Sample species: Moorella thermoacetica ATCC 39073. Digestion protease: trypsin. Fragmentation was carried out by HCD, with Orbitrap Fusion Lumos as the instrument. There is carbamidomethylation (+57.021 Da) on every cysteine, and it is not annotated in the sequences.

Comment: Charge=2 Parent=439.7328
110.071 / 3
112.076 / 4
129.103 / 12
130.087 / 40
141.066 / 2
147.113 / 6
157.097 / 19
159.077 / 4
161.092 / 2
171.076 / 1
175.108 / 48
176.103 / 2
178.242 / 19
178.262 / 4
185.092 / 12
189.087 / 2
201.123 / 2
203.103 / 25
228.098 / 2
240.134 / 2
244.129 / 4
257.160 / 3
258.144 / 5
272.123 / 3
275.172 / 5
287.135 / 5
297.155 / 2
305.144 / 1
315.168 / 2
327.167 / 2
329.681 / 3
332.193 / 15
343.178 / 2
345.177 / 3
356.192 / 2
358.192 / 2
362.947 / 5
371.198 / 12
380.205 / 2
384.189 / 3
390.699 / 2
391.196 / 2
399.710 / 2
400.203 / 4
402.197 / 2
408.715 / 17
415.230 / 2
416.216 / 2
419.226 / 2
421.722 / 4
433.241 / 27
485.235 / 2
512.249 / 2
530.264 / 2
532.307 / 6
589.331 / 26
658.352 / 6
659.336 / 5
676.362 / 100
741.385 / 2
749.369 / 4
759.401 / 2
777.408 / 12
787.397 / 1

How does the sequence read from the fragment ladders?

The precursor has m/z 439.7328 and charge 2+, which gives a neutral mass of 877.451 Da.

y ladder, read from the C-terminal end, beginning with water plus a proton (19.018):
y1 147.113: +128.095 = K
y2 275.172: +128.059 = Q
y3 332.193: +57.021 = G
y4 433.241: +101.048 = T
y5 532.307: +99.066 = V
y6 589.331: +57.024 = G
y7 676.362: +87.031 = S
y8 777.408: +101.046 = T
Beyond the last y ion, up to the whole peptide (MH+): 101.05 = T

We match the spectrum to TTSGVTGQK, calculated mass 877.451 Da.

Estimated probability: 99%
Annotated peaks: 147.113 is y1; 275.172 is y2; 332.193 is y3; 433.241 is y4; 532.307 is y5; 589.331 is y6; 676.362 is y7; 777.408 is y8; 203.103 is b2; 129.103 is y1-H2O; 130.087 is y1-NH3; 257.160 is y2-H2O; 258.144 is y2-NH3; 315.168 is y3-NH3; 415.230 is y4-H2O; 416.216 is y4-NH3; 658.352 is y7-H2O; 659.336 is y7-NH3; 329.681 is y7-H2O 2+; 759.401 is y8-H2O; 380.205 is y8-H2O 2+; 185.092 is b2-H2O; 272.123 is b3-H2O; 175.108 is a2; 141.066 is internal TG-H2O; 157.097 is internal GV; 159.077 is internal TG; 161.092 is internal TS-CO; 171.076 is internal TS-H2O; 189.087 is internal TS; 201.123 is internal VT; 244.129 is internal SGV; 287.135 is internal TGQ; 345.177 is internal TSGV